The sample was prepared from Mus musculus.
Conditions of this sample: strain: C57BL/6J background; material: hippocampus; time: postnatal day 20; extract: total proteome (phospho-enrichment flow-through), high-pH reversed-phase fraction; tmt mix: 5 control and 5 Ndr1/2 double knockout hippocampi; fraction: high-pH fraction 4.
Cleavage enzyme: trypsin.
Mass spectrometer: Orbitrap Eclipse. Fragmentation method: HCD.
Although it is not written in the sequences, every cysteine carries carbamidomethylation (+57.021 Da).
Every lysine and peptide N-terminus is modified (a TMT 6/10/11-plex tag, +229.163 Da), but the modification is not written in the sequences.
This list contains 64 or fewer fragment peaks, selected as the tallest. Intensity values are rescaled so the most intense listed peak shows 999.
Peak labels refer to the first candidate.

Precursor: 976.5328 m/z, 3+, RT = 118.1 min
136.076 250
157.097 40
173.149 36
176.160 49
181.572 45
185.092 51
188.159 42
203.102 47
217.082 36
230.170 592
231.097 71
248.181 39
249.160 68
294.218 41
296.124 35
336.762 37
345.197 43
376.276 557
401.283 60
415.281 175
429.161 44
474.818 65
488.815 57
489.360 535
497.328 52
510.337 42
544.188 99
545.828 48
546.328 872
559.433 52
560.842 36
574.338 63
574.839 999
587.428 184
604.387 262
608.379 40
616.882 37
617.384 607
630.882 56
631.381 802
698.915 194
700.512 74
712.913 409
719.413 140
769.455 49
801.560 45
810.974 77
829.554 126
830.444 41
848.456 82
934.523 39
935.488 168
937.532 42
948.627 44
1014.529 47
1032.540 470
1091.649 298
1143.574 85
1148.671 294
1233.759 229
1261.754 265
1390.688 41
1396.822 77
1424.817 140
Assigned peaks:
136.076  Y immonium
157.097  PS-CO internal
185.092  PS internal
203.102  TE-CO internal
217.082  SE internal
230.170  cleaved tag
231.097  TE internal
294.218  b1²⁺
376.276  y1
415.281  b3²⁺
429.161  PSED internal
488.815  b4²⁺
489.360  y2
544.188  PSEDD internal
546.328  b5²⁺
559.433  a1
574.839  b6²⁺
587.428  b1
604.387  y3
631.381  b7²⁺
700.512  b2
712.913  b8²⁺
719.413  y4
769.455  b9²⁺
801.560  a3
810.974  b10-H2O²⁺
829.554  b3
830.444  y5-H2O
848.456  y5
935.488  y6
1014.529  y7-H2O
1032.540  y7
1091.649  b5
1143.574  y8-NH3
1148.671  b6
1233.759  a7
1261.754  b7
1390.688  y10
1396.822  a8
1424.817  b8
Leading candidate: KLEFDGLYITEQPSEDDIK (99%)
Formula: C124[13C]12H214N25[15N]3O42; Theoretical neutral mass: 2926.5784 Da; Backbone bonds with an ion: 16 of 18; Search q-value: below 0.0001; Precursor neutral mass: 2926.577 Da